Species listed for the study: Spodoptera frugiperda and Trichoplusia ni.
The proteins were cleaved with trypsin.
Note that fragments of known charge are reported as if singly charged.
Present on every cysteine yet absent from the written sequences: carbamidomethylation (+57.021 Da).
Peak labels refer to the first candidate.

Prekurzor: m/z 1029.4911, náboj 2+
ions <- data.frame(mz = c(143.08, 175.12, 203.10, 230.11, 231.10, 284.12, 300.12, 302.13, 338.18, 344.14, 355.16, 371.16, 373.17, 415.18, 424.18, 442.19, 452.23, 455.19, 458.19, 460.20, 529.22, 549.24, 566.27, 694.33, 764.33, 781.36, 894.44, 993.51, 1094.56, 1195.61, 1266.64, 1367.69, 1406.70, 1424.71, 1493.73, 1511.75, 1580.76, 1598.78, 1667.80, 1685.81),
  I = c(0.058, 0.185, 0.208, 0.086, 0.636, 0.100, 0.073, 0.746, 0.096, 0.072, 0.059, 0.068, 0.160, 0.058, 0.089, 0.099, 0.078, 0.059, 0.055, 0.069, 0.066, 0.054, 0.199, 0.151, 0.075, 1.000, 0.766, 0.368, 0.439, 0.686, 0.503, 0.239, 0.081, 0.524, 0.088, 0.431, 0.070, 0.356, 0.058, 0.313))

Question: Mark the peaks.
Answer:
* 175.12 = y1
* 338.18 = y2
* 452.23 = y3
* 566.27 = y4
* 694.33 = y5
* 781.36 = y6
* 894.44 = y7
* 993.51 = y8
* 1094.56 = y9
* 1195.61 = y10
* 1266.64 = y11
* 1367.69 = y12
* 1424.71 = y13
* 1511.75 = y14
* 1598.78 = y15
* 1685.81 = y16
* 231.10 = b2
* 302.13 = b3
* 373.17 = b4
* 460.20 = b5
* 549.24 = y4-NH3
* 764.33 = y6-NH3
* 1406.70 = y13-H2O
* 1493.73 = y14-H2O
* 1580.76 = y15-H2O
* 1667.80 = y16-H2O
* 284.12 = b3-H2O
* 355.16 = b4-H2O
* 442.19 = b5-H2O
* 529.22 = b6-H2O
* 203.10 = a2
* 143.08 = internal AA
* 230.11 = internal AAS

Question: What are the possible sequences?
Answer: TEAASSSGTATTVISQNNYR
Estimated confidence: almost certain, 99%
Other contenders: n/a

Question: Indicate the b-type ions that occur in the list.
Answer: b2, b3, b4 and b5.

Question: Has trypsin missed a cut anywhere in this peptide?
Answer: None.